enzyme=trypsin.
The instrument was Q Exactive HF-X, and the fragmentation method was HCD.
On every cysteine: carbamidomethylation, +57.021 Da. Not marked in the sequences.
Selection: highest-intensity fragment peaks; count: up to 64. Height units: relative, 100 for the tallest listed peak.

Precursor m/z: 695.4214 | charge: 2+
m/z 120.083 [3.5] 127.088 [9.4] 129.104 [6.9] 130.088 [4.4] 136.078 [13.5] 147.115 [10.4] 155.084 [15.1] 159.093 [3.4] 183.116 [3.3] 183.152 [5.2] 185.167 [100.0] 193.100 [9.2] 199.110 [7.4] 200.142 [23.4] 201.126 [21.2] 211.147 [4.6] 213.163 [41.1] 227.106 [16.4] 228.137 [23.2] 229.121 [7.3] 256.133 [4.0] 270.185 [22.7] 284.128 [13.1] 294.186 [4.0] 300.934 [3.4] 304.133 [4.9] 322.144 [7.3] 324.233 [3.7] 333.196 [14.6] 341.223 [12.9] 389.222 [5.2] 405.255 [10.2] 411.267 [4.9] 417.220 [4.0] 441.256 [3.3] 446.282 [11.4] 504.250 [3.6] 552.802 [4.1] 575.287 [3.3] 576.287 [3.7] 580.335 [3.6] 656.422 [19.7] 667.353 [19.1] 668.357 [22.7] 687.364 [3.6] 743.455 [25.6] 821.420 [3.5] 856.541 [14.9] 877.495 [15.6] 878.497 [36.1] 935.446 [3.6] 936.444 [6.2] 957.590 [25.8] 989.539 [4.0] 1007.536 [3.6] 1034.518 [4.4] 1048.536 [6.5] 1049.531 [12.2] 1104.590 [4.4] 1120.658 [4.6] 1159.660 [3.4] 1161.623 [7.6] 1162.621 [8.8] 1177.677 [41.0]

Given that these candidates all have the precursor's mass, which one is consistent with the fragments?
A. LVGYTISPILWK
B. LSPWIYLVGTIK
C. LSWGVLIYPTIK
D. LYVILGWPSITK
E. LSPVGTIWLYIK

Answer: A
For the b and y ions, the match counts are 11 for A, 2 for B, 2 for C, 1 for D and 2 for E.

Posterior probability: 0.99
Ion assignments: 147.115: y1, 333.196: y2, 446.282: y3, 656.422: y5, 743.455: y6, 856.541: y7, 957.590: y8, 1120.658: y9, 1177.677: y10, 213.163: b2, 270.185: b3, 129.104: y1-H2O, 130.088: y1-NH3, 1159.660: y10-H2O, 580.335: y10-H2O^2, 185.167: a2, 183.116: internal-IS-H2O, 183.152: internal-PI-CO, 201.126: internal-IS, 211.147: internal-PI, 304.133: internal-GYT-H2O, 322.144: internal-GYT, 324.233: internal-PIL, 411.267: internal-ISPI, 136.078: Y immonium, 159.093: W immonium